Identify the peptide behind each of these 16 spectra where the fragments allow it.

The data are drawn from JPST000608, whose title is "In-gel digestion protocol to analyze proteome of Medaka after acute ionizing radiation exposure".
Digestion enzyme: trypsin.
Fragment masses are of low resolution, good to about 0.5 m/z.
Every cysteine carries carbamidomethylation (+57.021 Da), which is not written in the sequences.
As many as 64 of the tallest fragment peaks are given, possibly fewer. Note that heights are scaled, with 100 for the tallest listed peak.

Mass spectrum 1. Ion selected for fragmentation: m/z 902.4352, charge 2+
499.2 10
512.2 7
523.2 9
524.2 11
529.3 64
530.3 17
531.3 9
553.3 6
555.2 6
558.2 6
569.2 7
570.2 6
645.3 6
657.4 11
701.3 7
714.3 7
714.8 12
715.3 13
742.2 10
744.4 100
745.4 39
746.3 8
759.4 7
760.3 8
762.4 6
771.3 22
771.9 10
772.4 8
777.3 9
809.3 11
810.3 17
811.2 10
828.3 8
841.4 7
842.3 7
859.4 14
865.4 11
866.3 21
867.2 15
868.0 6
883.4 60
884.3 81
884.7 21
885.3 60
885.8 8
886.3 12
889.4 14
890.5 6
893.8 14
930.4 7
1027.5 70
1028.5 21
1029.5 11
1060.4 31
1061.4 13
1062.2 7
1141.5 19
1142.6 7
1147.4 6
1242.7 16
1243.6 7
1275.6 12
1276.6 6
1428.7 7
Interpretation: MMLGETNPADSKPGSIR
Estimated probability: 0.99
Next best: none
Annotated peaks: 744.4 y7, 1027.5 y10, 529.3 y5, 745.4 y7 iso1, 1060.4 b10, 771.3 y15(2+), 1028.5 y10 iso1, 1141.5 y11, 530.3 y5 iso1, 1242.7 y12, 859.4 y8, 1061.4 b10 iso1, 1275.6 b12, 714.8 y14(2+), 657.4 y6, 777.3 b7, 760.3 b7-17, 842.3 y8-17, 1142.6 y11 iso1, 759.4 b7-18, 930.4 y9, 1243.6 y12 iso1, 512.2 y5-17, 841.4 y8-18, 1428.7 y14, 1147.4 b11, 1276.6 b12 iso1, 645.3 b6-18, 762.4 y15-18(2+)

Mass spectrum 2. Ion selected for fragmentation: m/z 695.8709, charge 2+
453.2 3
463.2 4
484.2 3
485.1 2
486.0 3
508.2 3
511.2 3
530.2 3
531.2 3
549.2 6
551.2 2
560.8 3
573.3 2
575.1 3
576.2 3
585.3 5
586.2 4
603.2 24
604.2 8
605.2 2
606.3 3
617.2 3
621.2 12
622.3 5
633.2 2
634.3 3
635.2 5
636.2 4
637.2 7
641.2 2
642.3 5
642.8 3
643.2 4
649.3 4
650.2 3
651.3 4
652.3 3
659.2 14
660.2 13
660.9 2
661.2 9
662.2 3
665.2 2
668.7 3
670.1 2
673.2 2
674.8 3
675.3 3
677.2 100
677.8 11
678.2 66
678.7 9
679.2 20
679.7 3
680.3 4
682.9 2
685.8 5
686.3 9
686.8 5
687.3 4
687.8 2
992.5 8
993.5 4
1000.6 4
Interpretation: EVAVSTEVIQTSK
Estimated probability: 0.90
Next best: none
Annotated peaks: 992.5 y9, 463.2 y4, 993.5 y9 iso1

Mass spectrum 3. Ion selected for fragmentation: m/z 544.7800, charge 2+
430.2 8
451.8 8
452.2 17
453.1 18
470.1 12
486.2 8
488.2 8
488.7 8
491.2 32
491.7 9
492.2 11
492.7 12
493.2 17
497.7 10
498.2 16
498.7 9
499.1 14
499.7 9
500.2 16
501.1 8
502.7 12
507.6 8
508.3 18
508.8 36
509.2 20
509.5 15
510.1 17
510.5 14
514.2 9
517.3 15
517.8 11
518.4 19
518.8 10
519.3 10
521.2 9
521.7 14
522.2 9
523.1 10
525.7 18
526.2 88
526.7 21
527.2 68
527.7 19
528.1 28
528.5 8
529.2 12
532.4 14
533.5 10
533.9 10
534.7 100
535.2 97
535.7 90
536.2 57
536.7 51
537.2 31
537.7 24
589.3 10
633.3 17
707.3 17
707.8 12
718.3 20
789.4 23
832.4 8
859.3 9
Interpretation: ADIAETQVNK
Estimated probability: 0.90
Next best: none
Annotated peaks: 789.4 y7, 718.3 y6, 500.2 b5, 589.3 y5, 488.2 y4

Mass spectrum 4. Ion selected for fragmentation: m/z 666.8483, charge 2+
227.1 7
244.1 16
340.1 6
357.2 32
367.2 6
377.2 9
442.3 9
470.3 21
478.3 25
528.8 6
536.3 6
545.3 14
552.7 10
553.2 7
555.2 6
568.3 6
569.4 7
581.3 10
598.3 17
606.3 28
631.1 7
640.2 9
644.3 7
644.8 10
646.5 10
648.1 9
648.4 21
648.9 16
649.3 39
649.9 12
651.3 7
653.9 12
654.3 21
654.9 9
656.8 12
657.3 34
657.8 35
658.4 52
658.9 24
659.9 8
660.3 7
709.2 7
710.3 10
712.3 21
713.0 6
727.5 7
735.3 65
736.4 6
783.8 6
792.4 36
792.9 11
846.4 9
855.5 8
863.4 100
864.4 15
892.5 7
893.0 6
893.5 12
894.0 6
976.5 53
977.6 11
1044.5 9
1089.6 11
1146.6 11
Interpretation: WGLLQEQTTTR
Estimated probability: 0.99
Next best: none
Annotated peaks: 863.4 y7, 735.3 y6, 976.5 y8, 657.8 prec-18(2+), 357.2 b3, 606.3 y5, 478.3 y4, 470.3 b4, 598.3 b5, 244.1 b2, 864.4 y7 iso1, 545.3 y9(2+), 1146.6 y10, 977.6 y8 iso1, 1089.6 y9, 710.3 b6-17, 581.3 b5-17, 377.2 y3, 846.4 y7-17, 442.3 a4, 855.5 b7, 227.1 b2-17, 727.5 b6, 340.1 b3-17, 736.4 y6 iso1, 536.3 y9-18(2+)

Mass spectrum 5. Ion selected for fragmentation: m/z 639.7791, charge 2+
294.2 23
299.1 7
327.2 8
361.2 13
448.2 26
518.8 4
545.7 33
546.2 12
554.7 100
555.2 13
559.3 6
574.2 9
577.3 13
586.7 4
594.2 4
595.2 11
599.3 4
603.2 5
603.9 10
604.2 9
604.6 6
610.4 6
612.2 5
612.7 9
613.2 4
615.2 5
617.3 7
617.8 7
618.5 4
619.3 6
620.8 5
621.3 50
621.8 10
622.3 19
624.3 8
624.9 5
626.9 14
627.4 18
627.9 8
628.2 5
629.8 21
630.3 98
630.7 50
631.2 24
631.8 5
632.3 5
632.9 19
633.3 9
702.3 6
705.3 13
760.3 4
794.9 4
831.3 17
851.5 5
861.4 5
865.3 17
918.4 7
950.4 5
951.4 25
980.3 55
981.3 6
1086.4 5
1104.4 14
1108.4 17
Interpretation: AVQDCQESWR
Estimated probability: 0.99
Next best: none
Annotated peaks: 554.7 y8(2+), 980.3 y7, 630.7 prec-18(2+), 545.7 y8-18(2+), 448.2 y3, 1108.4 y8, 831.3 b7, 865.3 y6, 1104.4 b9, 361.2 y2, 577.3 y4, 705.3 y5, 604.2 y9(2+), 574.2 b5, 299.1 b3, 918.4 b8, 702.3 b6, 559.3 y4-18, 981.3 y7 iso1, 1086.4 b9-18

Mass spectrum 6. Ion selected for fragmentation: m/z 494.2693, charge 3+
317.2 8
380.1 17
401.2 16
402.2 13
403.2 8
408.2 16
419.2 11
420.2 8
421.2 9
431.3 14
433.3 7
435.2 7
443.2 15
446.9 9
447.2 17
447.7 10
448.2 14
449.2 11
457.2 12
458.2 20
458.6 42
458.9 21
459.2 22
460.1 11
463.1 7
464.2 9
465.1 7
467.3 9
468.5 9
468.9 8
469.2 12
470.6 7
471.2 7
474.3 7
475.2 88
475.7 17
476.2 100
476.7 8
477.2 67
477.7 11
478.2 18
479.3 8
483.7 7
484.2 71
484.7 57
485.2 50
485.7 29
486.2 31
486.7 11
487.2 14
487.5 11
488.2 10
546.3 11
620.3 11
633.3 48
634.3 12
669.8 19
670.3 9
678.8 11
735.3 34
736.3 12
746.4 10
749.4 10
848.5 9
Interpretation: AAVKDSYLSDGVKK
Estimated probability: 0.90
Next best: none
Annotated peaks: 633.3 y6, 735.3 b7, 669.8 y12(2+), 431.3 y4, 634.3 y6 iso1, 736.3 b7 iso1, 546.3 y5, 620.3 y11(2+), 746.4 y7, 848.5 b8, 470.6 y13(3+)

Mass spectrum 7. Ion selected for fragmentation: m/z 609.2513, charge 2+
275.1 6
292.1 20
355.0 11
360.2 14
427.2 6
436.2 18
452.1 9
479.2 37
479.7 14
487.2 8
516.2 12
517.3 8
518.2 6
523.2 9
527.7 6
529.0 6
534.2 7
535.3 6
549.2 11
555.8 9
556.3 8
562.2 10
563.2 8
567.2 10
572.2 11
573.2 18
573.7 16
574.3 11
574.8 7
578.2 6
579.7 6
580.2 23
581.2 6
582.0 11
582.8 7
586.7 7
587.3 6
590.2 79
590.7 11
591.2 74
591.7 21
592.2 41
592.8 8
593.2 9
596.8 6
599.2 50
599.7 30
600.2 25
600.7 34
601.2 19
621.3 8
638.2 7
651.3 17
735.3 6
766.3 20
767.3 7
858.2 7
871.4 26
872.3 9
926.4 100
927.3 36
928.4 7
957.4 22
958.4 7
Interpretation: YQCDAGYGQR
Estimated probability: 0.99
Next best: none
Annotated peaks: 926.4 y8, 927.3 y8 iso1, 600.7 prec-18(2+), 580.2 y5, 766.3 y7, 292.1 b2, 651.3 y6, 360.2 y3, 549.2 b4-18, 567.2 b4, 452.1 b3, 523.2 y4, 621.3 b5-17, 858.2 b7, 638.2 b5, 767.3 y7 iso1, 581.2 y5 iso1, 527.7 y9(2+), 275.1 b2-17

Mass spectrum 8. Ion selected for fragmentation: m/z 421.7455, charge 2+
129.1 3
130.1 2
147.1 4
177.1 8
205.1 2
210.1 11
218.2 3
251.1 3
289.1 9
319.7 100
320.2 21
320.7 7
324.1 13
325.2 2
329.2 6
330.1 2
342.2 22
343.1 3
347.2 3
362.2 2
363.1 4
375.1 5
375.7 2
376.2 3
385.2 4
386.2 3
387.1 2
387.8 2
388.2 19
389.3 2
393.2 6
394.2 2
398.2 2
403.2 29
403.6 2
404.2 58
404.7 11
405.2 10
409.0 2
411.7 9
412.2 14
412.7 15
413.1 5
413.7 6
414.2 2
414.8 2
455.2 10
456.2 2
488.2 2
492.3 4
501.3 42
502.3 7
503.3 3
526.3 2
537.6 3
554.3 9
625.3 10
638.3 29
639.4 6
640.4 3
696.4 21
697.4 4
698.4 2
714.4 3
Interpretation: GFHLVAAK
Estimated probability: 0.98
Next best: none
Annotated peaks: 319.7 y6(2+), 501.3 y5, 638.3 y6, 342.2 b3, 696.4 b7, 388.2 y4, 412.7 prec-18(2+), 324.1 b3-18, 455.2 b4, 625.3 b6, 289.1 y3, 554.3 b5, 177.1 a2, 502.3 y5 iso1, 639.4 y6 iso1, 393.2 y7(2+), 147.1 y1, 697.4 b7 iso1, 129.1 y1-18, 218.2 y2, 251.1 y5(2+), 389.3 y4 iso1, 205.1 b2, 456.2 b4 iso1

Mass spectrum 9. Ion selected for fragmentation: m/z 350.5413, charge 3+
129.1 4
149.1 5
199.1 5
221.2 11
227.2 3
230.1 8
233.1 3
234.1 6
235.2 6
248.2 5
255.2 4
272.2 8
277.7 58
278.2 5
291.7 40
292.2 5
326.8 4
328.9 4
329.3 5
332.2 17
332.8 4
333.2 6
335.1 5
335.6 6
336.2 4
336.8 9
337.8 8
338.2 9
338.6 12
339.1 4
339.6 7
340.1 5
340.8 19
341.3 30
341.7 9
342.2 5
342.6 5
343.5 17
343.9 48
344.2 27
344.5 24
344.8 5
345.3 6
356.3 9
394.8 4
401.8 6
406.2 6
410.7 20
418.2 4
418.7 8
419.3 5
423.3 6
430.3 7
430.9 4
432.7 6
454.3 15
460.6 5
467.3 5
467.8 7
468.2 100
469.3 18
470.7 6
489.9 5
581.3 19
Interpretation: QSGPVLVPPR
Estimated probability: 0.45
Next best: none
Annotated peaks: 468.2 y4, 340.8 y6(2+), 581.3 y5, 272.2 y2

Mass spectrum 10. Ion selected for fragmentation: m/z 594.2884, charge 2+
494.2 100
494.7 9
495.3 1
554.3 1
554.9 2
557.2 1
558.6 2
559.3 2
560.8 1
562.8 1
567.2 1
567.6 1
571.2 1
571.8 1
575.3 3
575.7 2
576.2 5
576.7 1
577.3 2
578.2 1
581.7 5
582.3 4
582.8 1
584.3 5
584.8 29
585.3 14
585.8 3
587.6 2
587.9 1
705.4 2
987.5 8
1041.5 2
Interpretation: AEPGQVCEAVK
Estimated probability: 0.75
Next best: none
Annotated peaks: 494.2 y9(2+), 585.3 prec-18(2+), 987.5 y9, 582.3 b6

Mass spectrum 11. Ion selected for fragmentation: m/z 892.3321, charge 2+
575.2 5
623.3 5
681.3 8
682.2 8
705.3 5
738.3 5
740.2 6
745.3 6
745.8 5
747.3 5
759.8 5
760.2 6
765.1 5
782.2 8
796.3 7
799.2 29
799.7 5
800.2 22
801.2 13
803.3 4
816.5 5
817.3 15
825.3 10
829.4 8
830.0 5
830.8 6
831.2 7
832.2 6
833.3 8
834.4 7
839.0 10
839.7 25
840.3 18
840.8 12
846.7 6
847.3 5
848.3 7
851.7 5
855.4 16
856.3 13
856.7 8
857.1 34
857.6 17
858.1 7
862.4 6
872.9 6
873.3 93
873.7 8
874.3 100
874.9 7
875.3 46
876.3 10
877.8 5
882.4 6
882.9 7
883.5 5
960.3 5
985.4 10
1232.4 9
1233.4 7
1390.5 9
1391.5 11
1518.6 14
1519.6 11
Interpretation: DSTEAHLACSCSAQCS
Estimated probability: 0.80
Next best: none
Annotated peaks: 799.2 y7, 839.7 b15(2+), 1518.6 b14, 1519.6 b14 iso1, 825.3 b8, 985.4 b9, 1232.4 b11, 1390.5 b13, 782.2 y7-17, 1233.4 b11 iso1, 623.3 b6-18

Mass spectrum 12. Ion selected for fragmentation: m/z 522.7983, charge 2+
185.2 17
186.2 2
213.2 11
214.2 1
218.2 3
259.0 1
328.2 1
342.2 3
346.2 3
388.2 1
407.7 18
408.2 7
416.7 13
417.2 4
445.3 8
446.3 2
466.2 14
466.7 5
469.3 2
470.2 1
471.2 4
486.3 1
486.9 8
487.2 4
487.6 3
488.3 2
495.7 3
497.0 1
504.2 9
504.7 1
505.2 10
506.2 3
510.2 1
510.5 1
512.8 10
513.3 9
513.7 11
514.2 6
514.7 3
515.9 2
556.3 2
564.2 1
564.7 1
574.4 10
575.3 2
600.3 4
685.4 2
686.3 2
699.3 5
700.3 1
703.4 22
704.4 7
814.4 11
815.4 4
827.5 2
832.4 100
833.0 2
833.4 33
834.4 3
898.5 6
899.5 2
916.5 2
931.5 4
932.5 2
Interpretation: LVEEEVKAK
Estimated probability: 0.99
Next best: none
Annotated peaks: 832.4 y7, 703.4 y6, 407.7 y7-18(2+), 185.2 a2, 466.2 y8(2+), 416.7 y7(2+), 213.2 b2, 814.4 y7-18, 513.7 prec-18(2+), 574.4 y5, 445.3 y4, 704.4 y6 iso1, 898.5 b8, 699.3 b6, 931.5 y8, 600.3 b5, 471.2 b4, 342.2 b3, 346.2 y3, 218.2 y2, 685.4 y6-18, 899.5 b8 iso1, 446.3 y4 iso1, 575.3 y5 iso1, 827.5 b7, 932.5 y8 iso1, 700.3 b6 iso1

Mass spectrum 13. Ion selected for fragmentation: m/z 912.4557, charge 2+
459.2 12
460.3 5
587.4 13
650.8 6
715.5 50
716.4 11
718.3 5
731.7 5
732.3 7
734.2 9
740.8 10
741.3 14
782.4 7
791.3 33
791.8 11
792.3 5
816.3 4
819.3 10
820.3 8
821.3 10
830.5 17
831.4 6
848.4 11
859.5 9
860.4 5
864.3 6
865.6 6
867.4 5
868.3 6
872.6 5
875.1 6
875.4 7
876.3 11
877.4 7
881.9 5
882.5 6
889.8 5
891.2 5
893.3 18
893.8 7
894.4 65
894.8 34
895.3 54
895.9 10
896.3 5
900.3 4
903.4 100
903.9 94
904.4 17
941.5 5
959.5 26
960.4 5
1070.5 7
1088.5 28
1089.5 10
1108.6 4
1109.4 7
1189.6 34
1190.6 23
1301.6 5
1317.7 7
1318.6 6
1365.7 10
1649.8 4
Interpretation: ELTYQTEEDKKNVAR
Estimated probability: 0.99
Next best: none
Annotated peaks: 903.4 prec-18(2+), 715.5 y6, 1189.6 y10, 791.3 y13(2+), 1088.5 y9, 959.5 y8, 1190.6 y10 iso1, 830.5 y7, 741.3 y12(2+), 587.4 y5, 459.2 y4, 716.4 y6 iso1, 848.4 b7-17 or y14(2+), 1089.5 y9 iso1, 1365.7 b11, 1070.5 y9-18, 1109.4 b9, 782.4 y13-18(2+), 1317.7 y11, 831.4 y7 iso1, 1318.6 y11 iso1, 718.3 b6-18, 941.5 y8-18, 960.4 y8 iso1, 1649.8 b14

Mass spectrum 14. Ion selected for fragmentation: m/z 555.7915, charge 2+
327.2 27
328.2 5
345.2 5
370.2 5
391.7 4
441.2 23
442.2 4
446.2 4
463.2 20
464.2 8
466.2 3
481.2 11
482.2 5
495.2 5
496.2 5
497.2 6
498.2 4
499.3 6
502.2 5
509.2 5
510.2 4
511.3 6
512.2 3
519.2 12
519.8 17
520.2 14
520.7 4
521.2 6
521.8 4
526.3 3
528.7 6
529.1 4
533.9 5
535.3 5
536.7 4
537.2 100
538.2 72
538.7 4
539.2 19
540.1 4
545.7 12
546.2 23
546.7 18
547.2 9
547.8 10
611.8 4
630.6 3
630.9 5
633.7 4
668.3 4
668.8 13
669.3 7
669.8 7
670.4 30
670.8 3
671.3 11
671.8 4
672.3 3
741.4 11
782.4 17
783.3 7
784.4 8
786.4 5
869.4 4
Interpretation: (ac)-AQQAPIDPTK
Estimated probability: 0.70
Next best: none
Annotated peaks: 670.4 y6, 441.2 b4, 546.7 prec-18(2+), 520.2 b5-18, 741.4 y7, 370.2 b3, 345.2 y3, 869.4 y8

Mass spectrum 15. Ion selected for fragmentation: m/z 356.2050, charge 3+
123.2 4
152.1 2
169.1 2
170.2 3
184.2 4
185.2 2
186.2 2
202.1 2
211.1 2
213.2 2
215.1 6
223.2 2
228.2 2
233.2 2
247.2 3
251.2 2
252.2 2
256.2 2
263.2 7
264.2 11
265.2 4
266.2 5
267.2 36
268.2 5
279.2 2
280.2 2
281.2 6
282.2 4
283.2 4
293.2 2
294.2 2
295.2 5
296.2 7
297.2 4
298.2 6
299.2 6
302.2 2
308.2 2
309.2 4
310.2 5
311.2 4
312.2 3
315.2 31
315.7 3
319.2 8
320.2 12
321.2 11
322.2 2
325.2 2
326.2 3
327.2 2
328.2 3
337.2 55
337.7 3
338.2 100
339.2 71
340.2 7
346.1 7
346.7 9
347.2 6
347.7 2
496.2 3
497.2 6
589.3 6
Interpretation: unidentified

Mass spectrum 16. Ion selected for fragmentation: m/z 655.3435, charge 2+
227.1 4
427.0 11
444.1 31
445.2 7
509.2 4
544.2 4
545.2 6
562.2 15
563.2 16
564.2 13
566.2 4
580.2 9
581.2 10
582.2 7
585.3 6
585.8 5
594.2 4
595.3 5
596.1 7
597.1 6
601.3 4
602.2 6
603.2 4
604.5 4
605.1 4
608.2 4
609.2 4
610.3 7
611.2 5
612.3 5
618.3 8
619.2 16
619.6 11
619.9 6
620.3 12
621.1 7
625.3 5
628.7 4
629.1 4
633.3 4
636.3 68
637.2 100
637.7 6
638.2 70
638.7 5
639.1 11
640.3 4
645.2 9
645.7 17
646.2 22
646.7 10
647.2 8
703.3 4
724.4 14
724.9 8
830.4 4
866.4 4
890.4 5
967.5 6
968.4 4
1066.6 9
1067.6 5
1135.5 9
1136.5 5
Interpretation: SRVTYQLSAER
Estimated probability: 0.85
Next best: none
Annotated peaks: 444.1 b4, 646.2 prec-18(2+), 427.0 b4-17, 1135.5 b10, 1066.6 y9, 967.5 y8, 1136.5 b10 iso1, 1067.6 y9 iso1, 830.4 b7-18, 866.4 y7, 703.3 y6, 227.1 b2-17, 968.4 y8 iso1